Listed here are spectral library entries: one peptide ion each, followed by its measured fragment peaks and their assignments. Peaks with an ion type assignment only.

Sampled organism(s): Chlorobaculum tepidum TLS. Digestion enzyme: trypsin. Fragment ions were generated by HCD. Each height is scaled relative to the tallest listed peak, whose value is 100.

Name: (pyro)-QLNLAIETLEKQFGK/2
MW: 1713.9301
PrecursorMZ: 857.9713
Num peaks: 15
197.128 10 a2
204.133 10 y2
225.123 13 b2
339.166 100 b3
351.203 10 y3
424.256 28 a4
452.250 45 b4
462.237 12 y4-NH3
479.261 17 y4
523.287 37 b5
607.356 12 y5
950.529 11 y8
1079.572 31 y9
1192.655 24 y10
1263.702 15 y11
Match confidence: very strong, 99%

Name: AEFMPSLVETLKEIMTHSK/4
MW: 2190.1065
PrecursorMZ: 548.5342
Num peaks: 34
185.092 18 int. PS
185.165 9 int. LV-CO
201.087 100 b2
201.123 19 int. SL
213.159 14 int. LV
234.145 26 y2
239.114 10 int. TH
280.165 26 int. PSL-H2O
298.176 20 int. PSL
348.155 77 b3
371.205 19 y3
397.244 12 int. PSLV
472.250 24 y4
487.260 10 y8^2
543.802 10 y9^2
571.646 42 y15^3
603.294 28 y5
649.842 22 y11-H2O^2
658.849 43 y11^2
699.380 10 y12-H2O^2
708.382 53 y12^2
716.375 31 y6
755.922 10 y13-H2O^2
764.924 38 y13^2
799.933 9 y14-NH3^2
808.438 46 y14^2
827.404 15 y7-H2O
845.418 65 y7
847.956 21 y15-H2O^2
856.965 87 y15^2
973.512 48 y8
1187.640 15 y10
1298.667 9 y11-H2O
1316.689 17 y11
Match confidence: very strong, 99%

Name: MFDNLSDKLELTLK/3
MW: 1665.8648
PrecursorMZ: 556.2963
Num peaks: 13
251.121 100 a2
260.197 16 y2
343.162 12 int. DNL
361.245 16 y3
377.146 29 int. FDN
603.373 19 y5
637.373 20 y11^2
694.885 48 y12^2
716.455 20 y6
768.418 62 y13^2
844.550 18 y7
959.572 19 y8
1046.610 63 y9
Match confidence: very strong, 99%